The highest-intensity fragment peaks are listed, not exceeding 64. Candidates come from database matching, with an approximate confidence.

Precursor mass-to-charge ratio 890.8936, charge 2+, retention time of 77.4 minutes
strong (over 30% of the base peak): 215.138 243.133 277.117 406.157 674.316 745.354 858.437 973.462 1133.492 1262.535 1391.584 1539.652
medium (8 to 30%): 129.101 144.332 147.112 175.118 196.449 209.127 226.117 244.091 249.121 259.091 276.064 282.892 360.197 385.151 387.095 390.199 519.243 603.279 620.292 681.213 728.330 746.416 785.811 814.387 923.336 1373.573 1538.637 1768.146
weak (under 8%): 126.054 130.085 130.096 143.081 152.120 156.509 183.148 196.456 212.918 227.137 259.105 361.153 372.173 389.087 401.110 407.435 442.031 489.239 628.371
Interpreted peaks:
internal AA 143.081
y1 175.118
a2 215.138
b2 243.133
internal NE 244.091
internal EF-28 249.121
internal EE 259.091
internal EF-18 259.105
internal C(cam)D 276.064
internal EF 277.117
y3 360.197
b3 390.199
internal EFE 406.157
y4 489.239
b4 519.243
y5 603.279
y6 674.316
y7-17 728.330
y7 745.354
y8 858.437
b7 923.336
y9 973.462
y10 1133.492
y11 1262.535
y12-18 1373.573
y12 1391.584
y13 1538.637
y13 isotope 1539.652
Call: IEFEEC(cam)DIAANEANR
Conf.: very strong, 99%
Alternative assignments: none
Mass error: -0.4 ppm
Matched intensity: 76%
Bond coverage: 12 of 14
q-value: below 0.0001
From protein: SH3 domain-binding glutamic acid-rich-like protein (SH3BGRL, A0A671X127)
Residues: 32-46
Protein's organism: Sparus aurata
Observed mass: 1779.773 Da
Order not shown by the fragments: I1-E2, A13-N14

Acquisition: This one is from Sparus aurata. Proteolysis was carried out with trypsin. Run on Q Exactive.